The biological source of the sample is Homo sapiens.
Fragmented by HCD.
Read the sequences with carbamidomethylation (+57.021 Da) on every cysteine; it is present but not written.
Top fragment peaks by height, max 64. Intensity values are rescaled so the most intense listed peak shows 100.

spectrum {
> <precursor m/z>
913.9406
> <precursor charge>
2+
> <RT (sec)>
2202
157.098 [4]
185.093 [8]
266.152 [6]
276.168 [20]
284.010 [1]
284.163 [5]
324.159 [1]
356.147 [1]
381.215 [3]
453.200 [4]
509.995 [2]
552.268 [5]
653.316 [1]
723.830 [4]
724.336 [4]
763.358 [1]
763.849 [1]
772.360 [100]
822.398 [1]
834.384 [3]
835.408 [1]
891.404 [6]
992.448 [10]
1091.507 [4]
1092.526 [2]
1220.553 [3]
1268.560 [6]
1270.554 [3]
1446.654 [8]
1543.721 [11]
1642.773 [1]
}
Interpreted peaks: y2 276.168, y7 834.384, y8 891.404, y9 992.448, y10 1091.507, y11 1220.553, y13 1446.654, y13^2 723.830, y14 1543.721, y14^2 772.360, y15 1642.773, b2 185.093, b3 284.163, b4 381.215, b8 835.408, y14-H2O^2 763.358, y14-NH3^2 763.849, b3-H2O 266.152, a2 157.098, internal PPE 324.159, internal PEE 356.147, internal PPEE 453.200, internal PPEEV 552.268, internal PPEEVT 653.316, y13^2 isotope 724.336
Sequences that fit:
- SPVPPEEVTGPSQMDTR (confidence 99%)
Molecular formula: C76H123N21O29S
Mass error: +8.2 ppm
Matched intensity: 93%
From protein: Transcription factor ETV7 (ETV7, Q9Y603)
Location: 139-155